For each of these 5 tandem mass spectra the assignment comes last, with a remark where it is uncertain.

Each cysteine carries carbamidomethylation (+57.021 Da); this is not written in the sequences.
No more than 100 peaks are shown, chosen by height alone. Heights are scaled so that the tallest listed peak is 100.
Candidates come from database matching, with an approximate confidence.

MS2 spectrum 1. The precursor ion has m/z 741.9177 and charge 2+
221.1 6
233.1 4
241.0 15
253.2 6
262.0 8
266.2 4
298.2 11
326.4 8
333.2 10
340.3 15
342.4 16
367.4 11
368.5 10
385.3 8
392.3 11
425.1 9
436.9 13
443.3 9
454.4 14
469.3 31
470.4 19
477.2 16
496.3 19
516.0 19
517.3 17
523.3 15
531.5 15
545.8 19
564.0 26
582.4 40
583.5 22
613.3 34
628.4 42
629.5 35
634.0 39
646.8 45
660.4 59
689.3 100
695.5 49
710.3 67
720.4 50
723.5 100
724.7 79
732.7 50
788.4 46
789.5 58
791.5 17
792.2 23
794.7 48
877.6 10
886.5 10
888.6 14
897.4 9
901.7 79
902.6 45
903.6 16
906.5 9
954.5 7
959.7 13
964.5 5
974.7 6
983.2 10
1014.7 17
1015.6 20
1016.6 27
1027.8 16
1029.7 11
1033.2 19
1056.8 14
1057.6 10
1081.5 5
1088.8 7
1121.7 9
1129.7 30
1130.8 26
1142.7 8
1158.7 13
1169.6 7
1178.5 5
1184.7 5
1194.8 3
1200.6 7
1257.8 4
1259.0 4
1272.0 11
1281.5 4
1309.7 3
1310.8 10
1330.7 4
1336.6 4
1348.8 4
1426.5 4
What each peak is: y5 517.3 | y7 +AT 689.3 | y8 +V 788.4 | y9 +L 901.7 | y10 +I 1014.7 | y11 +D 1129.7 | y12 +K 1257.8 | b5 469.3 | b6 +I 582.4 | b7 +L 695.5 | b8 +V 794.7 | y4-NH3 385.3 | y13-H2O 1310.8 | a4 326.4 | parent-H2O++ 732.7 | y9 M+1 902.6 | y11 M+1 1130.8
Candidates:
1) (+26.02)-AGAKDILVATDVAGR [about even, 60%]

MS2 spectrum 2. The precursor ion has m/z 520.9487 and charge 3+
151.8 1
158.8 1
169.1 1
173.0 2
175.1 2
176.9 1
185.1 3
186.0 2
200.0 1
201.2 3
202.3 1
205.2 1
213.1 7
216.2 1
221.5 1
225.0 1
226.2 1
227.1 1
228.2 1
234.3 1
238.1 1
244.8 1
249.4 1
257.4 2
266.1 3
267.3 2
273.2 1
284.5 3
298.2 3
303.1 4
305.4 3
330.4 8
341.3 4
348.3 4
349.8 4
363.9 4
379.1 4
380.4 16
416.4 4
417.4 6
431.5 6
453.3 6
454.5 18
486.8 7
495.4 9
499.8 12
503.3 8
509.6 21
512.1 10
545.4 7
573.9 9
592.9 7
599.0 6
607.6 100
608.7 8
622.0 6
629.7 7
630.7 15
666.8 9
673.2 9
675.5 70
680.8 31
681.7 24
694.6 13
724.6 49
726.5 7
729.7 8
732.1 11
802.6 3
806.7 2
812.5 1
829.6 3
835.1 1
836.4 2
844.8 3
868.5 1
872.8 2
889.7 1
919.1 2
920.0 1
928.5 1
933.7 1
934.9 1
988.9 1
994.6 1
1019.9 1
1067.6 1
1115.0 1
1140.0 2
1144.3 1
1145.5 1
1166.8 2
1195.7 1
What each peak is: y2 +KR 303.1 | y3 +I 416.4 | y4 +E 545.4
Candidates:
1) ELSWKQQDEIKR selected as M+1 [less likely, 15%]
2) TSGGLSRLQDEIQR selected as M+1 [less likely, 10%]

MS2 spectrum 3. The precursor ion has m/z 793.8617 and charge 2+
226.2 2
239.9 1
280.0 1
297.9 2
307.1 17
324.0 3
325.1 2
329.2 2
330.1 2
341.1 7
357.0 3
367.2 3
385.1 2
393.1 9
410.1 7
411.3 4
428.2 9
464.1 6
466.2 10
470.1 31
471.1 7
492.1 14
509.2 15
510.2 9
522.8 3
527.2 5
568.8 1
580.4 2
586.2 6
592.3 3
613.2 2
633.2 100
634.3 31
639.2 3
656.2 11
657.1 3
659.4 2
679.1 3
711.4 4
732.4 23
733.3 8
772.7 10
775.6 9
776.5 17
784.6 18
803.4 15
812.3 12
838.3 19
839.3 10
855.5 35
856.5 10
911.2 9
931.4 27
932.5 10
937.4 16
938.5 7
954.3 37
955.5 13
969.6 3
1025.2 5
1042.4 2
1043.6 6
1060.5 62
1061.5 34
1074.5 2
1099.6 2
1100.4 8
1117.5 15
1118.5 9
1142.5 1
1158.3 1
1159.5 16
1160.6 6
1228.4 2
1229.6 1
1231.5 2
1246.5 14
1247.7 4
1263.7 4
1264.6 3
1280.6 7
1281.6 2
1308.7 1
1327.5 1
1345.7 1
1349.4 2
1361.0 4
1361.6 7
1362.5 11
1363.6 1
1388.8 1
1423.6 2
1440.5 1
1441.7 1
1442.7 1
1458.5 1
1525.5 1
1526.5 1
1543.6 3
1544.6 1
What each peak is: y2 +CK 307.1 | y3 +Y 470.1 | y4 +Y 633.2 | y5 +V 732.4 | y6 +A 803.4 | y7 +Q 931.4 | y7++ 466.2 | y8 +E 1060.5 | y9 +V 1159.5 | y10 +S 1246.5 | y11 +D 1361.6 | b2 +(+26.02)-QA 226.2 | b3 +D 341.1 | b4 +S 428.2 | b5 +V 527.2 | b6 +E 656.2 | b8 +QA 855.5 | b9 +V 954.3 | b10 +Y 1117.5 | b11 +Y 1280.6 | b3-NH3 324.0 | b4-H2O 410.1 | b5-H2O 509.2 | b6-NH3 639.2 | b8-NH3 838.3 | b9-NH3 937.4 | b10-NH3 1100.4 | b11-NH3 1263.7 | parent-H2O++ 784.6 | y3 M+1 471.1 | y4 M+1 634.3 | b6 M+1 657.1 | y5 M+1 733.3 | b8-NH3 M+1 839.3 | b8 M+1 856.5 | y7 M+1 932.5 | b9-NH3 M+1 938.5 | b9 M+1 955.5 | y8 M+1 1061.5 | b10 M+1 1118.5 | y9 M+1 1160.6 | y10 M+1 1247.7 | b11-NH3 M+1 1264.6 | b11 M+1 1281.6
Candidates:
1) (+26.02)-QADSVEQAVYYCK [highly likely, 85%]
PTMs: an acetaldehyde adduct on the N-terminus
Explained intensity: 78%

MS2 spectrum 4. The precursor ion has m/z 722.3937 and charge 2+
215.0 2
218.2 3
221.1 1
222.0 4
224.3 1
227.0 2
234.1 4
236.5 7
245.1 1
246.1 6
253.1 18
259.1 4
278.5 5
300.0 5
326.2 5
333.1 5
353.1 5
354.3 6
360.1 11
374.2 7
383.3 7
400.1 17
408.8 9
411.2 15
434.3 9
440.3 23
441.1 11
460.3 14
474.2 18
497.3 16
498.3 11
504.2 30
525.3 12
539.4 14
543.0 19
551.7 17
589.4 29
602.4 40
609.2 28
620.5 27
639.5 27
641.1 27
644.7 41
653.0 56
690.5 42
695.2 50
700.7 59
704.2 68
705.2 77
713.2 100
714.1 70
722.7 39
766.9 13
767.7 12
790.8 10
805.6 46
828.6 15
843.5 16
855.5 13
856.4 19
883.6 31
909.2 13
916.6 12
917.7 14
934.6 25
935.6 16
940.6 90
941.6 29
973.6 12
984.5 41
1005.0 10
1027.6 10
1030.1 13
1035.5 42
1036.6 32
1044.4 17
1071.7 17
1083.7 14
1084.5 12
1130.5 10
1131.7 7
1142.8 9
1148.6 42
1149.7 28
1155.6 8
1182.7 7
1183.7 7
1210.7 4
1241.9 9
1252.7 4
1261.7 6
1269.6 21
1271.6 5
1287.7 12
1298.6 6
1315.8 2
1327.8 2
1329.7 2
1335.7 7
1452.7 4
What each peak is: y4 460.3 | y5 +E 589.4 | y7 +SE 805.6 | y8 +E 934.6 | y9 +T 1035.5 | y10 +I 1148.6 | y11++ +R 653.0 | b5 639.5 | b7 +SE 855.5 | b8 +E 984.5 | b9 +V 1083.7 | b10 +V 1182.7 | b11 +S 1269.6 | y2-NH3 245.1 | y11-NH3 1287.7 | b11-NH3 1252.7 | parent-H2O++ 713.2 | y8 M+1 935.6 | y9 M+1 1036.6 | b9 M+1 1084.5 | y10 M+1 1149.7
Candidates:
1) (+26.02)-LRITESEEVVSR [about even, 55%]

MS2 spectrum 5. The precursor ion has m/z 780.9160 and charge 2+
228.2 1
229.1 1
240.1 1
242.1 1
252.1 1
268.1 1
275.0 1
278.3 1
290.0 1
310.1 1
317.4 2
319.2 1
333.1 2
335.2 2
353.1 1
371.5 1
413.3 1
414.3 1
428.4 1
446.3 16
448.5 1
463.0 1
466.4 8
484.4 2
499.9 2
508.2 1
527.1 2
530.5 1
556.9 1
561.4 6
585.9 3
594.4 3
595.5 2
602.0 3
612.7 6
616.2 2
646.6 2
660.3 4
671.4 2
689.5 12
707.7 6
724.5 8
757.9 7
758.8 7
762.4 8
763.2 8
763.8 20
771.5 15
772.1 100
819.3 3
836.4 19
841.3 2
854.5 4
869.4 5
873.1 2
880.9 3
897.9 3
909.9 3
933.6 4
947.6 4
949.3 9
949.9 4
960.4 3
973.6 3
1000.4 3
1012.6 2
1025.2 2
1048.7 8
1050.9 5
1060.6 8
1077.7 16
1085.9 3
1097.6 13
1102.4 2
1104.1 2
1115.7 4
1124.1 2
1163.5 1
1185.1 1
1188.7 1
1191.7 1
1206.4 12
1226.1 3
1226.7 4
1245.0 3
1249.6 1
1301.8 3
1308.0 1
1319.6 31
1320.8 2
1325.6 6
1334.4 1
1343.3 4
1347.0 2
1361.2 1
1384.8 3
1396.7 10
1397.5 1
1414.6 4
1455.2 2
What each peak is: y3 +VAK 317.4 | y4 +E 446.3 | y5 +D 561.4 | y6 +Q 689.5 | y7 +F 836.4 | y8 +L 949.3 | y9 +Q 1077.7 | y10 +E 1206.4 | y11 +L 1319.6 | y12++ +K 724.5 | b4 484.4 | b8 1000.4 | b9 +D 1115.7 | b12 +EVA 1414.6 | y6-H2O 671.4 | y9-NH3 1060.6 | y11-H2O 1301.8 | b4-H2O 466.4 | b5-H2O 594.4 | b7-H2O 854.5 | b9-H2O 1097.6 | b10-H2O 1226.7 | b12-H2O 1396.7 | parent-H2O++ 772.1 | y11 M+1 1320.8 | b12-H2O M+1 1397.5
Candidates:
1) (+42.01)-AKLEQLFQDEVAK [highly likely, 90%]
PTMs: acetylation on the N-terminus
Elemental formula: C70H113N17O23
Explained intensity: 58%

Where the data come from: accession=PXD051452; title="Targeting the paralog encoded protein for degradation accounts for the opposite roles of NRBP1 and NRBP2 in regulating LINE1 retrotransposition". Sample from Homo sapiens. The digesting enzyme was trypsin. Expect fragment mass errors of up to 0.5 m/z.